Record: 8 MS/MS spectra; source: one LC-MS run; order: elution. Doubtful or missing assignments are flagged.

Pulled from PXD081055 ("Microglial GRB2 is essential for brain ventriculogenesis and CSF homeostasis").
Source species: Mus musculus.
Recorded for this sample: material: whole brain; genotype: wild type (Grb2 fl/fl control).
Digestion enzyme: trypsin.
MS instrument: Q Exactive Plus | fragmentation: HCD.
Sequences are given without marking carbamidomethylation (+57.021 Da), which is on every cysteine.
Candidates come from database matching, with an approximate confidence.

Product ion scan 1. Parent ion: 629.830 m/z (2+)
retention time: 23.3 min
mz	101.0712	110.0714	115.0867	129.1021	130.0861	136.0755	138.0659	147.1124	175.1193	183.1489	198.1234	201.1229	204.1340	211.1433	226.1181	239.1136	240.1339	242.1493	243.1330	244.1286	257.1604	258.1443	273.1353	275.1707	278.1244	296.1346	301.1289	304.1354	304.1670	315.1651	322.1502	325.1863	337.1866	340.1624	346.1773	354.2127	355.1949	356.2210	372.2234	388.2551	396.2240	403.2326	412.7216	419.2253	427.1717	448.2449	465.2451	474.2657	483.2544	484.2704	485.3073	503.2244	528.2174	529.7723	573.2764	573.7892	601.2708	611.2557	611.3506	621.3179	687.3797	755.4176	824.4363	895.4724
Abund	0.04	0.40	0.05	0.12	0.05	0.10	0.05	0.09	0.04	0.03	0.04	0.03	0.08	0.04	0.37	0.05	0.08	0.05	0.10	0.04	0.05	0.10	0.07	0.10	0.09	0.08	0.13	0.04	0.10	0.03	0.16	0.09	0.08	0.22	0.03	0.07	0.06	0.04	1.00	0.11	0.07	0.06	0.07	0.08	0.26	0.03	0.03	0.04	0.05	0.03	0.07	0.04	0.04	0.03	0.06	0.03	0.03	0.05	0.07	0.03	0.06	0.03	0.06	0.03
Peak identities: 101.0712 imm(Q), 110.0714 imm(H), 129.1021 y1-H2O, 130.0861 y1-NH3, 136.0755 imm(Y), 147.1124 y1, 201.1229 b2, 204.1340 y2, 242.1493 internal VAA, 315.1651 y3-NH3, 346.1773 b3-H2O, 403.2326 y4, 412.7216 y8++, 448.2449 y9++, 474.2657 y5, 529.7723 y10++, 621.3179 prec-NH3++, 687.3797 y7, 824.4363 y8, 895.4724 y9
Ranking: {"ISYAHNVAAQGK": 0.95}
Chemical formula: C55H87N17O17
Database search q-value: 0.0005

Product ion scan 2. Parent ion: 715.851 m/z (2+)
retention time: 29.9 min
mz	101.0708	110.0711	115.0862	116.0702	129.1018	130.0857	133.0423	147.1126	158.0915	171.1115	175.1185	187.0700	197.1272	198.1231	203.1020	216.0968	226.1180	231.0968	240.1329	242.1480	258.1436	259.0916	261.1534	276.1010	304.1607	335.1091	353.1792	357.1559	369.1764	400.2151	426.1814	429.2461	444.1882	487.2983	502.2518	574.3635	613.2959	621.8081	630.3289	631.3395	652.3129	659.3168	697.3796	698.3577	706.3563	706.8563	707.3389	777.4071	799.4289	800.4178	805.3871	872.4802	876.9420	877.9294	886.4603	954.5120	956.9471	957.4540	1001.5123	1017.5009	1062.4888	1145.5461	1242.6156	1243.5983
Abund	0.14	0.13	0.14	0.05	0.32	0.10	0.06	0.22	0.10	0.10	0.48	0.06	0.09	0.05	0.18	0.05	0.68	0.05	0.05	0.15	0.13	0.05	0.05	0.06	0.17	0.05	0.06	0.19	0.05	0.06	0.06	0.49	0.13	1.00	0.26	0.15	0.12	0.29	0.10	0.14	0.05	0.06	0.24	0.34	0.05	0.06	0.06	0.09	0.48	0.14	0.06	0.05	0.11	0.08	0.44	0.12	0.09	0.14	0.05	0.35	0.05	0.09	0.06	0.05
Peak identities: 101.0708 imm(Q), 129.1018 y1-H2O, 130.0857 y1-NH3, 147.1126 y1, 258.1436 a3, 261.1534 y2, 357.1559 internal PQM, 400.2151 y8++, 429.2461 y4, 444.1882 internal PQMS, 613.2959 y12-NH3++, 621.8081 y12++, 631.3395 y6, 707.3389 prec-NH3++, 799.4289 y8, 886.4603 y9, 1017.5009 y10, 1145.5461 y11, 1242.6156 y12
Ranking: {"STPQMSPATTPANK": 0.99}
Chemical formula: C59H99N17O22S
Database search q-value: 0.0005

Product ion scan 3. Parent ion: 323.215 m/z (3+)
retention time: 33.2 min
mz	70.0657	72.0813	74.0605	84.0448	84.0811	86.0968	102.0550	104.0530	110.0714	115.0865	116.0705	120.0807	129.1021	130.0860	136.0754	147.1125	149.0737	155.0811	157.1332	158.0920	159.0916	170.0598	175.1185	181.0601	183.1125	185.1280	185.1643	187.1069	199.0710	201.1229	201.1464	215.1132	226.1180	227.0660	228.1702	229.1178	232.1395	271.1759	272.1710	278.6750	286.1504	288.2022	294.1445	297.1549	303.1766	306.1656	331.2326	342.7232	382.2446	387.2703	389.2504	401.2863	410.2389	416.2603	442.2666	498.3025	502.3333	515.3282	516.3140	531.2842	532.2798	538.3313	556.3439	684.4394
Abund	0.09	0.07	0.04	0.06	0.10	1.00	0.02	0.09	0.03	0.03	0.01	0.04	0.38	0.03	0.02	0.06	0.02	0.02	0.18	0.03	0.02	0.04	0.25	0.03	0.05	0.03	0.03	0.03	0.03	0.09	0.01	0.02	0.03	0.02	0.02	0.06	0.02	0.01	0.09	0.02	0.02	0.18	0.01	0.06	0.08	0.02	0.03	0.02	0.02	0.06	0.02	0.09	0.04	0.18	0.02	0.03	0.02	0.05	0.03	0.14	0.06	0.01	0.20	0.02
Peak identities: 70.0657 imm(P), 72.0813 imm(V), 74.0605 y1++, 84.0448 imm(Q-NH3), 84.0811 imm(K-NH3), 86.0968 imm(L/I), 129.1021 y1-H2O, 130.0860 y1-NH3, 147.1125 y1, 157.1332 a2, 185.1280 b2, 278.6750 y5++, 297.1549 internal PQA, 331.2326 y3, 342.7232 y6++, 410.2389 internal PQAI, 442.2666 y4-NH3, 556.3439 y5, 684.4394 y6
Ranking: {"ALVKPQAIK": 0.70}

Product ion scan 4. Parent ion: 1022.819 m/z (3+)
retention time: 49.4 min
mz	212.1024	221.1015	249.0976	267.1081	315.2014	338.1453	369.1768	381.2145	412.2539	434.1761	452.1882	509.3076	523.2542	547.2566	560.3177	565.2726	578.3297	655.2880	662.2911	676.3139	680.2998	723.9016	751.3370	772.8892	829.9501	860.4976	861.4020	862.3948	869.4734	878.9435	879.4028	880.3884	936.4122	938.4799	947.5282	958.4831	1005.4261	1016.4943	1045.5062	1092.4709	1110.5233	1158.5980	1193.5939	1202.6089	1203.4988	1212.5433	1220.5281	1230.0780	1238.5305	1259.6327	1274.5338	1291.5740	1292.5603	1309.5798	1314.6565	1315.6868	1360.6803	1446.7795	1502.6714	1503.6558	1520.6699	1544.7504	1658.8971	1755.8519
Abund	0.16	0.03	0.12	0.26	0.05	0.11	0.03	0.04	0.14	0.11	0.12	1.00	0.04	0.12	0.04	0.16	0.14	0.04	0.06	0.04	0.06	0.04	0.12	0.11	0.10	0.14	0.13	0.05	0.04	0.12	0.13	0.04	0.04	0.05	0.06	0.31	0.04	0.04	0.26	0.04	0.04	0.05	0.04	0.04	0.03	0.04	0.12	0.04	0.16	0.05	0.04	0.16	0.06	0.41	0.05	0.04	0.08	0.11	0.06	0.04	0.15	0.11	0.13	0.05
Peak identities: -
Ranking: unidentified

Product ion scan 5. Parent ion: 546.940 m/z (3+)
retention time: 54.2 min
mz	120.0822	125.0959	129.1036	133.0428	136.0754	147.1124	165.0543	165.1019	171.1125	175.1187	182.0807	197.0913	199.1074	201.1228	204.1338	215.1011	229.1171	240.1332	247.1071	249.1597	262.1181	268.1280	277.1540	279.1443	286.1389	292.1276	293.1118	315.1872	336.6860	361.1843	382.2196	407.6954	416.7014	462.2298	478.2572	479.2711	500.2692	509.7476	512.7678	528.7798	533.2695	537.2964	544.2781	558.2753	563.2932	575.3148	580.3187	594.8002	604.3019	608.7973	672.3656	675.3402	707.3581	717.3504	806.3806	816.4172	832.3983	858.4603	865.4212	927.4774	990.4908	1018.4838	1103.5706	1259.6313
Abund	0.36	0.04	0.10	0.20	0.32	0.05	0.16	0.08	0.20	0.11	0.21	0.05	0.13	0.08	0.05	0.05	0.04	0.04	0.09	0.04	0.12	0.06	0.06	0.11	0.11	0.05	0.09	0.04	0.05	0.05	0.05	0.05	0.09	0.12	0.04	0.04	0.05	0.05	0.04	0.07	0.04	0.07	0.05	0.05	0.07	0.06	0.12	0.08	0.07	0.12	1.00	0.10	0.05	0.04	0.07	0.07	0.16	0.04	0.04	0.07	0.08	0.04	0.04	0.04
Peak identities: 133.0428 imm(C(cam)), 136.0754 imm(Y), 171.1125 a2, 182.0807 y1, 199.1074 b2, 292.1276 y2-H2O, 293.1118 y2-NH3, 382.2196 internal PQR, 479.2711 internal PPQR, 500.2692 b9++, 528.7798 b10++, 563.2932 b5-NH3, 580.3187 b5, 608.7973 b11++
Ranking: {"TPPQRPPPQGCLQY": 0.90}
Chemical formula: C72H111N21O21S
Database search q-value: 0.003

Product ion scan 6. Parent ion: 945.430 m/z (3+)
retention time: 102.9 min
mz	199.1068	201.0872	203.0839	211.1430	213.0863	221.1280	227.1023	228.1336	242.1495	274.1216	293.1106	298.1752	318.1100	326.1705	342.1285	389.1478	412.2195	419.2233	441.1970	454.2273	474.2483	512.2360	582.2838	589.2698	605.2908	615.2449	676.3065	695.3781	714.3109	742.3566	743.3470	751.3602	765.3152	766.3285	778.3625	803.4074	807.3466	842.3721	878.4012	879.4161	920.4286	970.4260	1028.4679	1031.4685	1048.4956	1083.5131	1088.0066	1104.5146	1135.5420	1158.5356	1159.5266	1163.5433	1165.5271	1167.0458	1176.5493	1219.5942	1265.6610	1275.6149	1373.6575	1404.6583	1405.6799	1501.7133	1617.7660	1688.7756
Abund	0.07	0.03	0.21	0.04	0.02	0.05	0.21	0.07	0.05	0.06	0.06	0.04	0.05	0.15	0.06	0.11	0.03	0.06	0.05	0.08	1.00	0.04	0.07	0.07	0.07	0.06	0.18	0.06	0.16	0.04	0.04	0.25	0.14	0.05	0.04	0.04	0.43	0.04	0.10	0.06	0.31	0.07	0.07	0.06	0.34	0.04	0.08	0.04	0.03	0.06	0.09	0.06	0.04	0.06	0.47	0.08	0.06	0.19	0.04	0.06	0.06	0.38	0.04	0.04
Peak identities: 419.2233 y4, 605.2908 y6, 714.3109 b14++, 765.3152 y7, 878.4012 y8, 1031.4685 y10-NH3, 1048.4956 y10, 1163.5433 y11, 1165.5271 y22-NH3++, 1405.6799 y13
Ranking: {"LAAETSQGQHMGTDELDGLLCGETNGK via the M+2 peak": 0.90}
Chemical formula: C114H186N34O46S2
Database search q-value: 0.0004

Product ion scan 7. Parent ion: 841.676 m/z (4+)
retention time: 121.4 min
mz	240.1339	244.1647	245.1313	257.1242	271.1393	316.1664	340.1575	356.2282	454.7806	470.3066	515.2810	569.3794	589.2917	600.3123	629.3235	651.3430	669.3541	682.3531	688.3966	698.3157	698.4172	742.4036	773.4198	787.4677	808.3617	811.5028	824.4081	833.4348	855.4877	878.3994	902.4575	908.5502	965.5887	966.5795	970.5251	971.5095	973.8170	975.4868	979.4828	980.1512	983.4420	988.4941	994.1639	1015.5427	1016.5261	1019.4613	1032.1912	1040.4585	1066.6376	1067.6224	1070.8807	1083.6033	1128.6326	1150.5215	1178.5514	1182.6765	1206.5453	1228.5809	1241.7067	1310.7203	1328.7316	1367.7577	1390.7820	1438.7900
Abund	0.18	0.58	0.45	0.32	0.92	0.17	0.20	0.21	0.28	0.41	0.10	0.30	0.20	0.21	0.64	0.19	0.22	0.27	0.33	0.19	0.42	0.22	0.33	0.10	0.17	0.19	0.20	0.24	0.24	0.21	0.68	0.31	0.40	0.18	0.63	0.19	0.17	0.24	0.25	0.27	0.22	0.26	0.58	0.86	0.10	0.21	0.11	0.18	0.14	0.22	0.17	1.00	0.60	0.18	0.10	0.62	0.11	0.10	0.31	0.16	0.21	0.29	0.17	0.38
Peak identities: 271.1393 b3, 356.2282 y3-NH3, 454.7806 y8++, 470.3066 y4, 569.3794 y5, 698.4172 y6, 811.5028 y7, 878.3994 b17-H2O++, 908.5502 y8, 965.5887 y9, 971.5095 b11-H2O, 994.1639 y28+++, 1066.6376 y10, 1228.5809 b24++, 1390.7820 y13
Ranking: {"GVNIGGAGSYIYEKPQTEAPQVTGPIEVPVVR and a calcium ion in place of two protons (+37.947 Da), position not fixed by the fragments": 0.40}

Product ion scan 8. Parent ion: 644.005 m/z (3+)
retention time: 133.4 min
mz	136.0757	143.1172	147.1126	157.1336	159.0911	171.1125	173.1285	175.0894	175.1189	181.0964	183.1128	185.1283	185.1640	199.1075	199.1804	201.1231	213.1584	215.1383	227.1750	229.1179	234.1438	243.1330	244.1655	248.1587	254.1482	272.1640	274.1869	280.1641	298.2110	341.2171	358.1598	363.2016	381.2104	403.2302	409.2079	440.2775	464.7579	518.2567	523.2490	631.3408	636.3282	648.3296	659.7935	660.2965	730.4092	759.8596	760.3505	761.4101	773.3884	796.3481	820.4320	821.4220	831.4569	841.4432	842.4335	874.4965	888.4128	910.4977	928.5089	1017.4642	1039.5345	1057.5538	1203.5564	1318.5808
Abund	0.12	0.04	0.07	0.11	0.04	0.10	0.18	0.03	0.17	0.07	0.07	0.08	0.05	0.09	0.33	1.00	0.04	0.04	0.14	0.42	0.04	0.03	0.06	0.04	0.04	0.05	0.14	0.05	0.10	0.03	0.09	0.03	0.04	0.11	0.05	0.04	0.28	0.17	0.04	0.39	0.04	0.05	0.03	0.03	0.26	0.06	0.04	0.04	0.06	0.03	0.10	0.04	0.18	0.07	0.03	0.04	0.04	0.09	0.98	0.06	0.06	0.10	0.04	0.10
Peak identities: 147.1126 y1, 173.1285 a2, 183.1128 b2-H2O, 201.1231 b2, 403.2302 y3, 464.7579 y8++, 636.3282 y11++, 910.4977 y8-H2O, 928.5089 y8, 1039.5345 y9-NH3, 1203.5564 b11
Ranking: {"VTLSQENTQDSLPLQQK via the M+1 peak": 0.55}